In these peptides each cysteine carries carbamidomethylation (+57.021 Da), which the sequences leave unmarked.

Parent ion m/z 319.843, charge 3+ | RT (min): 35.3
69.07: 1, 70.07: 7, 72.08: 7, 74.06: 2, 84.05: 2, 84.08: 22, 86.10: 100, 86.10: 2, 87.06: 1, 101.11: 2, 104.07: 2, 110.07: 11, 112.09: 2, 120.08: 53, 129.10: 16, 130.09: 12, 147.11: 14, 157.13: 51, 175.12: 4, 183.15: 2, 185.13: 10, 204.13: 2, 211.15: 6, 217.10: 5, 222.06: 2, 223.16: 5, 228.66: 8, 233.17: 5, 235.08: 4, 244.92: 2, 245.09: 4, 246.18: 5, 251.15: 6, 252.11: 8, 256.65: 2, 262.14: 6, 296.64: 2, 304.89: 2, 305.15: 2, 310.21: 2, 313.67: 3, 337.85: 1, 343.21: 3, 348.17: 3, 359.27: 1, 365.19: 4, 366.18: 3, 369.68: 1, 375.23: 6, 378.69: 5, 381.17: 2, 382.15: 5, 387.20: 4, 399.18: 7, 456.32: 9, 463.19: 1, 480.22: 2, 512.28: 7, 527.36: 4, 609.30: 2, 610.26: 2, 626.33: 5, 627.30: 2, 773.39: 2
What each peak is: 147.11 = y1+, 74.06 = y1++, 262.14 = y2+, 375.23 = y3+, 512.28 = y4+, 256.65 = y4++, 626.33 = y5+, 313.67 = y5++, 773.39 = y6+, 387.20 = y6++, 185.13 = b2+, 129.10 = y1-H2O+, 130.09 = y1-NH3+, 609.30 = y5-NH3+, 305.15 = y5-NH3++, 378.69 = y6-NH3++, 157.13 = a2+, 223.16 = int HI-CO, 251.15 = int HI, 252.11 = int NH, 365.19 = int NHI, 366.18 = int HID, 399.18 = int FNH, 84.08 = K-NH3 immonium, 86.10 = L/I immonium, 87.06 = N immonium, 101.11 = K immonium, 110.07 = H immonium, 120.08 = F immonium
Top hit: ALFNHIDK
Chance of being right: 0.99
Modifications: none; Calculated mass: 956.5080 Da; Share of listed intensity explained: 76%; Protein's organism: Homo sapiens; Neutral mass: 956.507 Da; Order not shown by the fragments: A1-L2

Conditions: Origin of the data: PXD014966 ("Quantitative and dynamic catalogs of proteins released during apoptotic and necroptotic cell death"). The biological material was derived from Homo sapiens. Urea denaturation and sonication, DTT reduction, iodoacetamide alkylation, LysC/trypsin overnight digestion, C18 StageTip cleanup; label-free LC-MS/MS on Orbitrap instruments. The sample: time: 7 h; method: label-free. The peptides result from digestion with trypsin. Fragmentation | HCD.